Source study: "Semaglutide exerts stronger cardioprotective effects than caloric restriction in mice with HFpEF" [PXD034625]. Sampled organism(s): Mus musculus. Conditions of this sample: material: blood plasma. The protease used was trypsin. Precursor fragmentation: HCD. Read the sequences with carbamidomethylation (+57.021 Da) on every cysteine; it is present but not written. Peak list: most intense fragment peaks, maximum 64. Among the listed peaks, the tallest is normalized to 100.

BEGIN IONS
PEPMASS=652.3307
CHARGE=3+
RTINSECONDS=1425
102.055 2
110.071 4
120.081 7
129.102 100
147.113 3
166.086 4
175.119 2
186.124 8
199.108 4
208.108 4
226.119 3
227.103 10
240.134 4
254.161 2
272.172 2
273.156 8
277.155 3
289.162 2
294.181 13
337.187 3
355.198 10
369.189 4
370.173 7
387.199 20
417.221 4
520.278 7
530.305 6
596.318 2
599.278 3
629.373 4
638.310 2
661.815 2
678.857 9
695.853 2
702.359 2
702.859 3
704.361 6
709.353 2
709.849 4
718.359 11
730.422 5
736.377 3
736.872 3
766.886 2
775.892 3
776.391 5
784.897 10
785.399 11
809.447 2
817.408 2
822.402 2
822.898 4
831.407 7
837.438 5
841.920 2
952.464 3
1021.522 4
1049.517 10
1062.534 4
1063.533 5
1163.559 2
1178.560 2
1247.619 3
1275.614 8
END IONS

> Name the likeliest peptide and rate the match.
SGKNPN[+0.9840]HFRPEGLPEKF (prob. 98%)

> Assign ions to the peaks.
387.20	b4
294.18	y2
785.40	y13²⁺+i
718.36	b13²⁺
784.90	y13²⁺
355.20	internal PEK
678.86	y11²⁺
273.16	b3
831.41	b15²⁺
370.17	b4-NH3
520.28	y4
120.08	imm F
776.39	y13-NH3²⁺
369.19	b4-H2O
166.09	y1
709.85	b13-NH3²⁺
110.07	imm H
822.90	b15-NH3²⁺
736.87	y12²⁺+i
736.38	y12²⁺
337.19	internal PEK-H2O
599.28	b6
775.89	y13-H2O²⁺
277.16	y2-NH3
661.82	b12²⁺
841.92	y14²⁺
766.89	b14²⁺
709.35	b13-H2O²⁺
822.40	b15-H2O²⁺
102.06	imm E

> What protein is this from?
Serum amyloid A-4 protein (Saa4, P31532), residues 114 to 130.